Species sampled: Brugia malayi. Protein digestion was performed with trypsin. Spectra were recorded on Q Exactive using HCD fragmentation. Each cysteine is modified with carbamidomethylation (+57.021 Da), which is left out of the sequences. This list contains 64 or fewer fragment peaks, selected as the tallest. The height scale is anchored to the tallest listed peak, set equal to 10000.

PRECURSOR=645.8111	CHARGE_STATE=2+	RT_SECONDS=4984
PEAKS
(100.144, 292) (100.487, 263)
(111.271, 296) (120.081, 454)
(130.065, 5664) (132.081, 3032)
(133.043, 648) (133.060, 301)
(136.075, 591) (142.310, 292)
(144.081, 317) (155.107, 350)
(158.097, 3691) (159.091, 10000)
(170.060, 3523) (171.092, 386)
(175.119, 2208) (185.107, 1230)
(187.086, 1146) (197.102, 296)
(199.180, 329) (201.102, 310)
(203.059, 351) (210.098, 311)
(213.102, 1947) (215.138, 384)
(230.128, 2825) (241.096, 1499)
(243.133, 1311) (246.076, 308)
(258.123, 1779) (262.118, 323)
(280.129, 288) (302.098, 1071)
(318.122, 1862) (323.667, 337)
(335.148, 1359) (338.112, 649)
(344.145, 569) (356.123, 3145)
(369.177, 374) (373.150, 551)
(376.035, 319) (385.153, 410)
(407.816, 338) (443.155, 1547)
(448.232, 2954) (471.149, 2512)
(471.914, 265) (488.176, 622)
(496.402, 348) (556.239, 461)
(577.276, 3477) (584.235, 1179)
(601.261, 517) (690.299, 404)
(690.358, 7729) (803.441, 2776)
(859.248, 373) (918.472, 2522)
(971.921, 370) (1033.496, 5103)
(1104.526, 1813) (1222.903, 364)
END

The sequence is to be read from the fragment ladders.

The precursor's neutral mass is 1289.608 Da, given m/z 645.8111 and charge 2+.

y series, C-terminal residue first, counted from water plus a proton (19.018):
y1 175.119: +156.101 = R
y2 335.148: +160.029 = C(+57.02)
y3 448.232: +113.084 = L/I
y4 577.276: +129.044 = E
y5 690.358: +113.082 = L/I
y6 803.441: +113.083 = L/I
y7 918.472: +115.031 = D
y8 1033.496: +115.024 = D
y9 1104.526: +71.030 = A
Remaining mass between the last y ion and MH+: 186.09 = W

b ladder, starting at 1.007 for a proton, read from the N-terminus:
b2 258.123: +257.116 = maybe A + W, or E + Q; order not shown
b3 373.150: +115.027 = D
b4 488.176: +115.026 = D
b5 601.261: +113.085 = L/I

Matched peptide: WADDIIELCR. Calculated mass: 1289.607 Da. Note that the steps do not separate L from I.

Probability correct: 99%
Identified fragments: y1 = 175.119, y2 = 335.148, y3 = 448.232, y4 = 577.276, y5 = 690.358, y6 = 803.441, y7 = 918.472, y8 = 1033.496, y9 = 1104.526, b2 = 258.123, b3 = 373.150, b4 = 488.176, b5 = 601.261, y2-NH3 = 318.122, a2 = 230.128, internal IE-CO = 215.138, internal IE = 243.133, internal ADD = 302.098, internal DDI = 344.145, immonium C(cam) = 133.043, immonium W = 159.091